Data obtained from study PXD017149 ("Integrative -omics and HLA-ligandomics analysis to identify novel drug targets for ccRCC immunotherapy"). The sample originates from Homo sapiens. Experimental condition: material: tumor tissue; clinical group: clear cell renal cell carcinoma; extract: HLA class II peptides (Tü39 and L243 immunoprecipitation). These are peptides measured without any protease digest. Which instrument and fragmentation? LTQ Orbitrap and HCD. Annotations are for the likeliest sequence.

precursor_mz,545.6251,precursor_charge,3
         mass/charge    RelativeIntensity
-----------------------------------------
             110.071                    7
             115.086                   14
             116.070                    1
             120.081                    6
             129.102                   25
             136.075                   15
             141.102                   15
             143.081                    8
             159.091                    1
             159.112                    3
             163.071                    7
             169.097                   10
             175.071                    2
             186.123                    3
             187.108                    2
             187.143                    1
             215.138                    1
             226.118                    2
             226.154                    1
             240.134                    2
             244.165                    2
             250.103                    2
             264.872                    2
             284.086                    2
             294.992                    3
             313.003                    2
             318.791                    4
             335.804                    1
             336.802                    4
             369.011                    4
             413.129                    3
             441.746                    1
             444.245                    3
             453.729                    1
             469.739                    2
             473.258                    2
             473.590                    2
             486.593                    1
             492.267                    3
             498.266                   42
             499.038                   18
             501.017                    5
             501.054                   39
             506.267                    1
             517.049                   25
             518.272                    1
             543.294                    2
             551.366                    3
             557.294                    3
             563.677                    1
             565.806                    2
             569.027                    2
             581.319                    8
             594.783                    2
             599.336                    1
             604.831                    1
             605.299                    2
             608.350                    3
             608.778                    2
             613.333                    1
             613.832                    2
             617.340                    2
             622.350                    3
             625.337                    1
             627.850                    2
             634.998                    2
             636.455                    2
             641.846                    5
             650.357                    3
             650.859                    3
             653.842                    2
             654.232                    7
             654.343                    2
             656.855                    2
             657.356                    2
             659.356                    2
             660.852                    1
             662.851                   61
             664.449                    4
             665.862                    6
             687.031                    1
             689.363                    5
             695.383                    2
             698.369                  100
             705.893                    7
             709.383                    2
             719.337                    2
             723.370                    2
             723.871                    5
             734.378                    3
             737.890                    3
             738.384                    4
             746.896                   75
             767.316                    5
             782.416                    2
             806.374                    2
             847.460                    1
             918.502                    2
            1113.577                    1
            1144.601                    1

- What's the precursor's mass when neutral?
  1633.853 Da, found by subtracting 1.00728 from the m/z and multiplying the difference by 3.

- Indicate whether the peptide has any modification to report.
  No, nothing to report.

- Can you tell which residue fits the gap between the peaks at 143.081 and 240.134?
  With a residue mass of 97.053, proline (P) matches the gap of 97.053.

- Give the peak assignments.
  163.071 y2 +SG
250.103 y3 +S
734.378 y7
847.460 y8 +L
918.502 y9 +A
581.319 y11^2 +SR
662.851 y12^2 +Y
698.369 y13^2 +A
746.896 y14^2 +P
498.266 y14^3
782.416 y15^2 +A
143.081 b2 +AA
240.134 b3 +P
653.842 y12-H2O^2
654.343 y12-NH3^2
689.363 y13-H2O^2
737.890 y14-H2O^2
738.384 y14-NH3^2
115.086 a2
141.102 internal-AP-CO
169.097 internal-AP
175.071 internal-SS
136.075 imm Y

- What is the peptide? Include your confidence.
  {"AAPAYSRALSRQLSSG": 0.99}